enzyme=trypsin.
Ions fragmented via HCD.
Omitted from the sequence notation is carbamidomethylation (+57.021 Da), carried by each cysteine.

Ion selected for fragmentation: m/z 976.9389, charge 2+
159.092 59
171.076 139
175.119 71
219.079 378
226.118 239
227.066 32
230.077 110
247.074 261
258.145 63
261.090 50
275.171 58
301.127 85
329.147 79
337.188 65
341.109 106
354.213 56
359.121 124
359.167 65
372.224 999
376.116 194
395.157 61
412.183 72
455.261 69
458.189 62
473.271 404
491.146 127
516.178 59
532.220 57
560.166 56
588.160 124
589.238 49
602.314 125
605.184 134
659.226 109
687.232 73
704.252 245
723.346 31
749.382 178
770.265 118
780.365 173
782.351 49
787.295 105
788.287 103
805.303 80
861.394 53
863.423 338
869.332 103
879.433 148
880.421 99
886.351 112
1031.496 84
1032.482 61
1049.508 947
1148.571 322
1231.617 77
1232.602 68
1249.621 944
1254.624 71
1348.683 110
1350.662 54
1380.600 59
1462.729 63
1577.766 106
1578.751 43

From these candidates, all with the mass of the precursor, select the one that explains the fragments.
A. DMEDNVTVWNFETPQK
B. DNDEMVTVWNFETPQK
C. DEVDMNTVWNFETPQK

Select A (DMEDNVTVWNFETPQK). Ion matches (b and y): 18 for A, 14 for B and 11 for C.

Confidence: 99%
Fragment annotation: {"275.171": "y2", "372.224": "y3", "473.271": "y4", "602.314": "y5", "749.382": "y6", "863.423": "y7", "1049.508": "y8", "1148.571": "y9", "1249.621": "y10", "1348.683": "y11", "1462.729": "y12", "1577.766": "y13", "247.074": "b2", "376.116": "b3", "491.146": "b4", "605.184": "b5", "704.252": "b6", "805.303": "b7", "258.145": "y2-NH3", "354.213": "y3-H2O", "455.261": "y4-H2O", "1031.496": "y8-H2O", "1032.482": "y8-NH3", "1231.617": "y10-H2O", "1232.602": "y10-NH3", "588.160": "b5-NH3", "687.232": "b6-NH3", "787.295": "b7-H2O", "219.079": "a2", "226.118": "internal-PQ", "230.077": "internal-DN", "261.090": "internal-ME", "301.127": "internal-WN", "329.147": "internal-DNV", "341.109": "internal-EDN-H2O", "359.121": "internal-EDN", "458.189": "internal-EDNV", "159.092": "imm(W)"}